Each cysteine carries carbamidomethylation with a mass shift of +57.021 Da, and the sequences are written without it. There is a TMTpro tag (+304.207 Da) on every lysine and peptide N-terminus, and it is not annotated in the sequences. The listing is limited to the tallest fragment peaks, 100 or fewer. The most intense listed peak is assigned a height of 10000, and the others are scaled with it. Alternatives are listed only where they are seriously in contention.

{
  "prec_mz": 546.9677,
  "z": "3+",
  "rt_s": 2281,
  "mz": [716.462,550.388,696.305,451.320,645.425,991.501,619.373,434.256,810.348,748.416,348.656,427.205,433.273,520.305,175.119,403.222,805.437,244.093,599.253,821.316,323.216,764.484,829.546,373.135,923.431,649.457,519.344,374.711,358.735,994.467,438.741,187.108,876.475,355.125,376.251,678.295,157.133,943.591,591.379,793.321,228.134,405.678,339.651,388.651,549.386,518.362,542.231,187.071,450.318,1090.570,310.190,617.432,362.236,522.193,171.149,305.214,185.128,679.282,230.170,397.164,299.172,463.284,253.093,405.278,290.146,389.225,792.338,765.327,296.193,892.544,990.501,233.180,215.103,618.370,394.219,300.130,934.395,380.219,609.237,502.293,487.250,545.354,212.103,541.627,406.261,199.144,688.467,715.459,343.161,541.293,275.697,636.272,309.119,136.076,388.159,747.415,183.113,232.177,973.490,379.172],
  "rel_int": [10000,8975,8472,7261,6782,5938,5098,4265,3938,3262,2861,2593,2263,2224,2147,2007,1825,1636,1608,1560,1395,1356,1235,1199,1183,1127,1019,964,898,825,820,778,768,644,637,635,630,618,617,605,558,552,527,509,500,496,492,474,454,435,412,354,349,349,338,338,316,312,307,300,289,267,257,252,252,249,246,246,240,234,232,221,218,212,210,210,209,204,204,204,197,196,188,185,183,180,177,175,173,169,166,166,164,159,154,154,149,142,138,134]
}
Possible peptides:
#1 GALVAINPGDHDR, probability 99%
Modifications: only the fixed ones
Explained intensity: 45%
Bond coverage: 11 of 12
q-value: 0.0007
Protein's organism: Mus musculus
Precursor neutral mass: 1637.881 Da
Explained peaks: 716.462 = b5 | 696.305 = y6 | 645.425 = b4 | 810.348 = y7 | 348.656 = y6 2+ | 427.205 = y3 | 433.273 = b2 | 175.119 = y1 | 599.253 = y5 | 829.546 = b6 | 923.431 = y8 | 994.467 = y9 | 678.295 = y6-H2O | 157.133 = internal-AL-CO | 943.591 = b7 | 793.321 = y7-NH3 | 228.134 = internal-IN | 405.678 = y7 2+ | 339.651 = y6-H2O 2+ | 518.362 = a3 | 542.231 = y4 | 617.432 = a4 | 362.236 = b1 | 522.193 = internal-PGDHD | 305.214 = intact tag | 185.128 = internal-AL | 679.282 = y6-NH3 | 397.164 = y7-NH3 2+ | 299.172 = internal-AIN | 253.093 = internal-DH | 405.278 = a2 | 290.146 = y2 | 792.338 = y7-H2O | 300.130 = y5 2+ | 212.103 = internal-NP | 541.627 = p-NH3 3+ iso1 | 688.467 = a5 | 541.293 = p-NH3 3+

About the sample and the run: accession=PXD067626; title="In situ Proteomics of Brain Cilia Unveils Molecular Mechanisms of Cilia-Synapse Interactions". Species sampled: Mus musculus. Conditions of this sample: extract: streptavidin-enriched biotinylated proteins; fraction: fraction 4. The digesting enzyme was trypsin. Fragmentation method: HCD.